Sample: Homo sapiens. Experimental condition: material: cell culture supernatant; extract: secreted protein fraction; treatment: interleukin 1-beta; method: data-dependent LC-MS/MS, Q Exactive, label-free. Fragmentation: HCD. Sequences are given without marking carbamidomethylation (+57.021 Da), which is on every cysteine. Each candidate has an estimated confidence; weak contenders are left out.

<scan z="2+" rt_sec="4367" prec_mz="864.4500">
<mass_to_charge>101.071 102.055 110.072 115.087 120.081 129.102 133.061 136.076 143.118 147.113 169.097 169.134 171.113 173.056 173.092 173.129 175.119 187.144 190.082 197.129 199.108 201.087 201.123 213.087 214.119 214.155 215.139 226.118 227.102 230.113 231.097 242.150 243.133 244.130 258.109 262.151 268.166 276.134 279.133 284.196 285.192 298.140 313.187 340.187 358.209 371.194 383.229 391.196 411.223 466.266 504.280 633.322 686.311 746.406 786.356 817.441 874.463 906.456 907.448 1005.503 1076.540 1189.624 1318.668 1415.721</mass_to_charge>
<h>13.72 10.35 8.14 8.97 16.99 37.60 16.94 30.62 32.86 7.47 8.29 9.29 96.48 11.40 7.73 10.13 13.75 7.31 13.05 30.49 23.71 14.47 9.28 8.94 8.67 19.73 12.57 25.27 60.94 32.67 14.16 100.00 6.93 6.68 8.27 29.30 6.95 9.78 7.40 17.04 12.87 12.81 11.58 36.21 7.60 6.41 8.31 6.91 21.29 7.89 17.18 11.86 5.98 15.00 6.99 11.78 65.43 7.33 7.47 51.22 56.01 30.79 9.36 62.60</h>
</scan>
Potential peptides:
* VAAAPELAMGALELESR, confident, 99%
PTMs: none; Precursor error: -4.0 ppm; Explained intensity: 66%; Protein: Sulfhydryl oxidase 1 (QSOX1, O00391); Position in protein: 558-574; Species: Homo sapiens
Ions assigned:
- 175.119: y1 +R
- 262.151: y2 +S
- 391.196: y3 +E
- 504.280: y4 +L
- 633.322: y5 +E
- 746.406: y6 +L
- 817.441: y7 +A
- 874.463: y8 +G
- 1005.503: y9 +M
- 1076.540: y10 +A
- 1189.624: y11 +L
- 1318.668: y12 +E
- 1415.721: y13 +P
- 171.113: b2 +VA
- 242.150: b3 +A
- 313.187: b4 +A
- 143.118: a2
- 214.155: a3
- 285.192: a4
- 169.097: internal AP
- 199.108: internal PE-CO
- 214.119: internal AAA
- 215.139: internal EL-CO
- 227.102: internal PE
- 243.133: internal EL
- 298.140: internal APE
- 340.187: internal PEL
- 371.194: internal GALE
- 411.223: internal APEL
- 102.055: imm(E)